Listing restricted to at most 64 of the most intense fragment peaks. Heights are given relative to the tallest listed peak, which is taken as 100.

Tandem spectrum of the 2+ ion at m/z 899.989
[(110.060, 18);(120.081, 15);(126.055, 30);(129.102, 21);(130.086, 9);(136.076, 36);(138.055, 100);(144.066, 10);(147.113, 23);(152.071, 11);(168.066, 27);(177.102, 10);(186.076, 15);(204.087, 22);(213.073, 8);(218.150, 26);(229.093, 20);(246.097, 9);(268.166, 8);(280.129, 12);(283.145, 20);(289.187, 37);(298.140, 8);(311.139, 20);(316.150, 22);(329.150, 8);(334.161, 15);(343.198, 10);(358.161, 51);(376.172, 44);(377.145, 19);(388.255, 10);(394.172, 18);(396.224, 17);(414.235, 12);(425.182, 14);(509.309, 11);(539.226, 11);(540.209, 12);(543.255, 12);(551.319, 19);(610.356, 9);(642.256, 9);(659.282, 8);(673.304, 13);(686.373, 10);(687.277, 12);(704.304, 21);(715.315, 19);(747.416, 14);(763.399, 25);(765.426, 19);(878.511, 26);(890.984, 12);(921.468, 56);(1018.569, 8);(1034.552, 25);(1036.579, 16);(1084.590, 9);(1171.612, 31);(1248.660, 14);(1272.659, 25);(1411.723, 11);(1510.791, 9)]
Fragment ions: 129.102 is y1-H2O+; 130.086 is y1-NH3+; 136.076 is immonium Y; 147.113 is y1+; 218.150 is y2+; 268.166 is b3-H2O+; 289.187 is y3+; 343.198 is b4+; 388.255 is y4+; 396.224 is b5-H2O+; 414.235 is b5+; 509.309 is b6-H2O+; 551.319 is y5+; 610.356 is b7-H2O+; 747.416 is b8-H2O+; 763.399 is y7+; 765.426 is b8+; 878.511 is b9+; 890.984 is precursor-H2O++; 921.468 is y9+; 1018.569 is b11-H2O+; 1034.552 is y10+; 1036.579 is b11+; 1171.612 is y11+; 1248.660 is b13+; 1272.659 is y12+; 1411.723 is b14+; 1510.791 is b15+
Match: ATIGALTHIGTPDYVAAK, almost certain
Modifications: none
Formula: C81H131N21O25
Calculated mass: 1797.9625 Da
Cleavages seen: 12 of 17
Protein match: Small ribosomal subunit protein uS5 (rpsE, Q5ZYM6)
Residues: 140-157
Species: Legionella pneumophila
Neutral mass: 1797.963 Da
Stretches of unproven order: A1-G4, G10-T11, P12-D13

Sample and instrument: In terms of species, the sample is from Legionella pneumophila. Enzyme used for proteolysis: trypsin. Instrument and fragmentation method: Q Exactive, HCD.